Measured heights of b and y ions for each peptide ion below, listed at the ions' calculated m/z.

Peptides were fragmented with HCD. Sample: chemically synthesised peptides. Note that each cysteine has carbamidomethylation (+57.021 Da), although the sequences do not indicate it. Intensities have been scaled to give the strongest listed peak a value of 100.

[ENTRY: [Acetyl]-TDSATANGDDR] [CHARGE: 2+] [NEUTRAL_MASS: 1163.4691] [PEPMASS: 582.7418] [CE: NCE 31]
# m/z|rel. int.|Ion
175.119|14|y1
259.092|5|b2
290.146|33|y2
346.124|20|b3
374.665|2|y7^2+
405.173|3|y3
410.183|2|y8^2+
417.162|12|b4
462.194|19|y4
518.209|8|b5
576.237|47|y5
647.274|54|y6
748.322|100|y7
819.359|27|y8
906.391|8|y9
1021.418|5|y10
//

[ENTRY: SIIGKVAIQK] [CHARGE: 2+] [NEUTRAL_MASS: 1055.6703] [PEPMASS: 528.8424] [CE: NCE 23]
# m/z|rel. int.|Ion
147.113|12|y1
201.123|38|b2
275.171|8|y2
314.207|11|b3
371.229|3|b4
372.242|5|y7^2+
388.255|4|y3
428.784|100|y8^2+
455.790|2|b9^2+
459.293|8|y4
485.326|5|y9^2+
499.324|3|b5
558.361|13|y5
598.392|5|b6
669.429|4|b7
686.456|6|y6
743.477|43|y7
782.513|10|b8
856.561|38|y8
910.572|9|b9
//

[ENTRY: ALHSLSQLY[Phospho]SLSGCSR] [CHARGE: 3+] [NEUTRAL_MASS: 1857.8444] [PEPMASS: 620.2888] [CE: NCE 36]
# m/z|rel. int.|Ion
175.119|12|y1
185.128|6|b2
262.151|4|y2
305.171|1|b6^2+
322.187|13|b3
369.201|3|b7^2+
409.219|12|b4
422.182|6|y3
425.743|1|b8^2+
479.203|39|y4
522.303|10|b5
547.258|1|b9^2+
566.235|100|y5
609.336|12|b6
679.319|21|y6
737.394|21|b7
766.351|48|y7
850.478|16|b8
1009.381|19|y8
1093.508|3|b9
1180.540|1|b10
//